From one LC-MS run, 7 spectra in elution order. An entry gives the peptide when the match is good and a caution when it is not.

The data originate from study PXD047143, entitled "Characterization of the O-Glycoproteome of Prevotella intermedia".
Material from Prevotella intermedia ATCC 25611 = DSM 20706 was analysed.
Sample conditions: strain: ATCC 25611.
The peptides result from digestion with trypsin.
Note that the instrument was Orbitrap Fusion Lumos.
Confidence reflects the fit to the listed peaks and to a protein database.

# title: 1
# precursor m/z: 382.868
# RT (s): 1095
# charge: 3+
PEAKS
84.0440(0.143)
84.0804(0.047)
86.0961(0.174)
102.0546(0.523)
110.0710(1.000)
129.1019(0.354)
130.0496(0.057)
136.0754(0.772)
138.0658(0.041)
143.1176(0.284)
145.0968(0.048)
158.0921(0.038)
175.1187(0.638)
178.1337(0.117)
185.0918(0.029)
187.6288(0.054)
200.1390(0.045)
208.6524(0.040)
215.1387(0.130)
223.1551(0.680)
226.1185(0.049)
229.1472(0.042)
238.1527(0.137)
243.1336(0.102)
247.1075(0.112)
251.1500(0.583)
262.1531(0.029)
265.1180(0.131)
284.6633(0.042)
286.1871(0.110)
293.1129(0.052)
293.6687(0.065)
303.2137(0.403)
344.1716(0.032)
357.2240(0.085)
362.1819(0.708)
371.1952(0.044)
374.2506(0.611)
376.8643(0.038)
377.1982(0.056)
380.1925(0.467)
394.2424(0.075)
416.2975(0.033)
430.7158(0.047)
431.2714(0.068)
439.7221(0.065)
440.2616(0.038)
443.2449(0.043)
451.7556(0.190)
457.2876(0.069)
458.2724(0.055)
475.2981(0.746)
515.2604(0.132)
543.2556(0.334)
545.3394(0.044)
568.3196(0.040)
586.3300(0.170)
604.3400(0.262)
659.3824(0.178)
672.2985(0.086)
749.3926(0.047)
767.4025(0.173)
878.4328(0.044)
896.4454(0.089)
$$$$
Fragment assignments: {"84.0440": "immonium E-H2O", "84.0804": "immonium K-NH3", "86.0961": "immonium L/I", "102.0546": "immonium E", "110.0710": "immonium H", "136.0754": "immonium Y", "158.0921": "y1-NH3", "175.1187": "y1", "187.6288": "y3++", "200.1390": "int(AK)", "215.1387": "int(IE-CO)", "223.1551": "a2", "229.1472": "y4-H2O++", "238.1527": "y4++", "243.1336": "int(IE)", "251.1500": "b2", "265.1180": "int(EY-CO)", "286.1871": "y2-NH3", "293.1129": "int(EY)", "293.6687": "y5-H2O++", "303.2137": "y2", "357.2240": "y3-NH3", "362.1819": "b3-H2O", "374.2506": "y3", "376.8643": "precursor-H2O+++", "380.1925": "b3", "439.7221": "y7-H2O++", "457.2876": "y4-H2O", "458.2724": "y4-NH3", "475.2981": "y4", "515.2604": "a4", "543.2556": "b4", "586.3300": "y5-H2O", "604.3400": "y5", "672.2985": "b5", "749.3926": "y6-H2O", "767.4025": "y6", "878.4328": "y7-H2O", "896.4454": "y7"}
Hits:
* HIEYETAKR (almost certain)

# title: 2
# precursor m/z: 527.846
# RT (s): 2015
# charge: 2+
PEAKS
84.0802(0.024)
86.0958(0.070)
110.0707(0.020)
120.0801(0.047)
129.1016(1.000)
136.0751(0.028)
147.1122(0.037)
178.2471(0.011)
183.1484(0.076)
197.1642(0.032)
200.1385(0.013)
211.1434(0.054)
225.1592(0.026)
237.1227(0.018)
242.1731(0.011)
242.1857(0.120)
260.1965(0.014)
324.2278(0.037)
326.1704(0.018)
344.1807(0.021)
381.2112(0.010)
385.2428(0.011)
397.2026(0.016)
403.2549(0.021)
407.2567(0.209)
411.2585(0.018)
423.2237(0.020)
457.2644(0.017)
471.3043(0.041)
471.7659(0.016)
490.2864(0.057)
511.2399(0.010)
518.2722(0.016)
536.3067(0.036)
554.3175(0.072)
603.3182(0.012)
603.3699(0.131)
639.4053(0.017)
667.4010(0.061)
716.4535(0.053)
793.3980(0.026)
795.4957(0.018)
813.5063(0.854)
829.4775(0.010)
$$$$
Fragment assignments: {"84.0802": "immonium K-NH3", "86.0958": "immonium L/I", "129.1016": "y1-H2O", "147.1122": "y1", "183.1484": "int(PI-CO)", "211.1434": "int(PI)", "225.1592": "b2-NH3", "242.1857": "b2", "260.1965": "y2", "324.2278": "int(PIL)", "326.1704": "int(LSE[Methyl]-H2O)", "344.1807": "int(LSE[Methyl])", "385.2428": "y3-H2O", "403.2549": "y3", "407.2567": "y7++", "411.2585": "int(PILS)", "457.2644": "int(ILSE[Methyl])", "471.3043": "y8++", "490.2864": "y4", "554.3175": "int(PILSE[Methyl])", "603.3699": "y5", "667.4010": "int(PILSE[Methyl]I)", "716.4535": "y6", "795.4957": "b7", "813.5063": "y7"}
Hits:
* LKPILSE[Methyl]IK (highly likely)

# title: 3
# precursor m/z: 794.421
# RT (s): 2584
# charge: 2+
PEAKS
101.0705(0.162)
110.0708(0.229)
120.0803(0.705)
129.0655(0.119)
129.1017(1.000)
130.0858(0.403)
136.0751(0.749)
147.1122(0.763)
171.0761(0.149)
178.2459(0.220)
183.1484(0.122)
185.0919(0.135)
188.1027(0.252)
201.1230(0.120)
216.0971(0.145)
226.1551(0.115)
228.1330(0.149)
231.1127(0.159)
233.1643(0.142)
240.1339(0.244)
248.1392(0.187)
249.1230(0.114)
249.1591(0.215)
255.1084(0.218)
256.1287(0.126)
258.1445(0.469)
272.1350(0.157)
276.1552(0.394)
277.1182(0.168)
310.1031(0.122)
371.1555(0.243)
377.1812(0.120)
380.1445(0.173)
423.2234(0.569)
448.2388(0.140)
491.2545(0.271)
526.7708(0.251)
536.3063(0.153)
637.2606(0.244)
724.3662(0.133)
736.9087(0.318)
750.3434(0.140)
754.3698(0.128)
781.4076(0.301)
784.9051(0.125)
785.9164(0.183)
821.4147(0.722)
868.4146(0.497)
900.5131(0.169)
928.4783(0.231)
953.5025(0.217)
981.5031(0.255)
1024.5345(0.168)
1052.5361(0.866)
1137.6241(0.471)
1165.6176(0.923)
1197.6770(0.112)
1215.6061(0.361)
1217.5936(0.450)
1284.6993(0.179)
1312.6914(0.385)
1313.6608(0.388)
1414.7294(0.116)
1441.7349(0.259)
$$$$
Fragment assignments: {"120.0803": "immonium F", "129.1017": "y1-H2O", "130.0858": "y1-NH3", "147.1122": "y1", "228.1330": "int(NL)", "249.1230": "int(FE-CO)", "255.1084": "b2-NH3", "258.1445": "y2-H2O", "272.1350": "b2", "276.1552": "y2", "277.1182": "int(FE)", "423.2234": "y3", "491.2545": "b8++", "526.7708": "b9++", "536.3063": "y4", "736.9087": "y12++", "754.3698": "b6", "785.9164": "precursor-NH3++", "868.4146": "b7", "953.5025": "a8", "981.5031": "b8", "1024.5345": "a9", "1052.5361": "b9", "1137.6241": "a10", "1165.6176": "b10", "1284.6993": "a11", "1312.6914": "b11", "1441.7349": "b12"}
Hits:
* DRPIE[Methyl]ENLALFEK (about even)
* DRPIEE[Methyl]NLALFEK (about even)
The doubt is over which residue is modified.

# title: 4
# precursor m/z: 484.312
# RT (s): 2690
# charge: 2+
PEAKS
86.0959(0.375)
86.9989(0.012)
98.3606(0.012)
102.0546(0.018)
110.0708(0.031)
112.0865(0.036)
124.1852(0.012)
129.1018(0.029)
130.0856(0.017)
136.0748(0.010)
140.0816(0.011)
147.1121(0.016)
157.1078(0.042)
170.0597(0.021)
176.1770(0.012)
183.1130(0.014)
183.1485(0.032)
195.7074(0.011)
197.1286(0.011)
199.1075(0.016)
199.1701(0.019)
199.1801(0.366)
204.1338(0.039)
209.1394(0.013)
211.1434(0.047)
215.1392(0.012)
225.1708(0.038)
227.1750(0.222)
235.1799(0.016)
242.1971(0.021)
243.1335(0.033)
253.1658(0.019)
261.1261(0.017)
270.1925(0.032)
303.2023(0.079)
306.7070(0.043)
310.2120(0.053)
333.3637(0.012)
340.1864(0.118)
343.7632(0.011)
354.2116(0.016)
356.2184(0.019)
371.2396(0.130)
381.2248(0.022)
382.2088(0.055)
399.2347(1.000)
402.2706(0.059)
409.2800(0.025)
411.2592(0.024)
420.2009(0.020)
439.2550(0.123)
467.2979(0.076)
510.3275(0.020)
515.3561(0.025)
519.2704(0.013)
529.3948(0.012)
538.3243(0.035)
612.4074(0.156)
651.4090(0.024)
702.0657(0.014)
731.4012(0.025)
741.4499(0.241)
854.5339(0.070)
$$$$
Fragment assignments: none made
Hits: unknown

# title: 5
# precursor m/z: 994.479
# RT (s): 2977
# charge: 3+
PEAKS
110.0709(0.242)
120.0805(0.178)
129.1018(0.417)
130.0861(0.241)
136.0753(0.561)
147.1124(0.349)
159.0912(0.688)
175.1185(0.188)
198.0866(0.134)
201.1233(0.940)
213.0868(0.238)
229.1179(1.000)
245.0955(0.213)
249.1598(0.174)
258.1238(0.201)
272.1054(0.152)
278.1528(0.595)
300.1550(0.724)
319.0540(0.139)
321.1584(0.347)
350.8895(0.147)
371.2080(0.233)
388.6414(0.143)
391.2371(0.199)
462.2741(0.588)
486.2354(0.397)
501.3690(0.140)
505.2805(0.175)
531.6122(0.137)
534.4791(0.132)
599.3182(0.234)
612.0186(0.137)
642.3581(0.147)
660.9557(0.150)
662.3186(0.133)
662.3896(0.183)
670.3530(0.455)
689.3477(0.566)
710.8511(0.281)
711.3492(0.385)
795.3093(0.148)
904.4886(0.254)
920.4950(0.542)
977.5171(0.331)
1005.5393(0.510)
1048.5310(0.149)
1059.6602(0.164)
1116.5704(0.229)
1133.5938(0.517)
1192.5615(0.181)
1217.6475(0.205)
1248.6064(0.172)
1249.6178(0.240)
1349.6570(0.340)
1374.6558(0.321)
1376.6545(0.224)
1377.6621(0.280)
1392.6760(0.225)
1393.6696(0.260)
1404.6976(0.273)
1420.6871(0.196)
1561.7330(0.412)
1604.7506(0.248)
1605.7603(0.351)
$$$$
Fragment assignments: none made
Hits: no peptide assigned

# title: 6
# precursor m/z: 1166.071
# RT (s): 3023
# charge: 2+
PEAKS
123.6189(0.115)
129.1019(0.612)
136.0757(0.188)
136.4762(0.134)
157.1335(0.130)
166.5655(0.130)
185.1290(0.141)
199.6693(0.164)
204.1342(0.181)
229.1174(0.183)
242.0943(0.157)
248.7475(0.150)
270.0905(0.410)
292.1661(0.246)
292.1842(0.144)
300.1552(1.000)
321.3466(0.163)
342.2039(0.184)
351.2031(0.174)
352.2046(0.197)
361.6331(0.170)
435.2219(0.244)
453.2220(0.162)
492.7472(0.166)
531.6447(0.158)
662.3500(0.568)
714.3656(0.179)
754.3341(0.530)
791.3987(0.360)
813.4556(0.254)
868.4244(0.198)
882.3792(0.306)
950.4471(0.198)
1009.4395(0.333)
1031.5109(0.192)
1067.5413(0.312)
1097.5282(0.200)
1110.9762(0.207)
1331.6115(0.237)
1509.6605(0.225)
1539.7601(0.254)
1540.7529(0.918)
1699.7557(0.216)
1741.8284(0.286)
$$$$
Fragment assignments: {"129.1019": "y1-H2O", "136.0757": "immonium Y", "157.1335": "a2", "185.1290": "b2", "204.1342": "y2", "300.1552": "b3", "351.2031": "y3", "662.3500": "b6", "754.3341": "y7", "791.3987": "b7", "1067.5413": "y10", "1539.7601": "y14", "1540.7529": "y14 13C"}
Hits:
* IADYKAEPIMMSLLSSNDFGK via the M+1 peak (highly likely)

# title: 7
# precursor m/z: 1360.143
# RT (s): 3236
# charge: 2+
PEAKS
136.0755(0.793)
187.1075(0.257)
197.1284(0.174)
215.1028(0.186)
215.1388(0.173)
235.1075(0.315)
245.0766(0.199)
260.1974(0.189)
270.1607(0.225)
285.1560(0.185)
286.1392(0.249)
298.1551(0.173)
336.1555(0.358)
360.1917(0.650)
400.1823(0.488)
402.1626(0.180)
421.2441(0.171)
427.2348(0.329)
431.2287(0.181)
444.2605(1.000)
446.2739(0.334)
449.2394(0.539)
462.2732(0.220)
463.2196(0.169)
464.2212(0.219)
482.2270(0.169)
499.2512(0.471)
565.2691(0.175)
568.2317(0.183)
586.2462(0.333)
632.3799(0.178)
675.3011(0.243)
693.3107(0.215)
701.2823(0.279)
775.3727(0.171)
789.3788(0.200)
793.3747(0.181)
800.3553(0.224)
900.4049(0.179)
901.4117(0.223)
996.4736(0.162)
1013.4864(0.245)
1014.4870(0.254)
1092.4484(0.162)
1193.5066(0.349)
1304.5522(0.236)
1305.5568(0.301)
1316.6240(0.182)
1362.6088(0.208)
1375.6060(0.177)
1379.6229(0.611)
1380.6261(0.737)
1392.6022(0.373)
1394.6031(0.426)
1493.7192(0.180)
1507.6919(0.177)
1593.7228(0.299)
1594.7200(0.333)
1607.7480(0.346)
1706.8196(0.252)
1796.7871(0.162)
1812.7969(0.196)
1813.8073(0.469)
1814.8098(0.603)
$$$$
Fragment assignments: {"187.1075": "a2", "215.1028": "b2", "260.1974": "y2", "285.1560": "int(VAN)", "286.1392": "b3", "400.1823": "b4", "402.1626": "int(SGEQ)", "444.2605": "y3-H2O", "462.2732": "y3", "482.2270": "b5-NH3", "499.2512": "b5", "632.3799": "y5", "900.4049": "b9", "996.4736": "b10-NH3", "1013.4864": "b10", "1014.4870": "b10 13C", "1305.5568": "y11-H2O", "1362.6088": "y12-H2O", "1380.6261": "y12", "1493.7192": "y13", "1607.7480": "y14", "1706.8196": "y15"}
Hits:
* DVANVSGEQIVNIGSQDMN[Deamidated]DAVW[Oxidation]LK (more likely than not)
* DVANVSGEQIVNIGSQDM[Oxidation]N[Deamidated]DAVWLK (less likely)
* DVANVSGEQIVN[Deamidated]IGSQDM[Oxidation]NDAVWLK (less likely)
* DVANVSGEQIVNIGSQ[Deamidated]DM[Oxidation]NDAVWLK (less likely)
The doubt is over which residue is modified.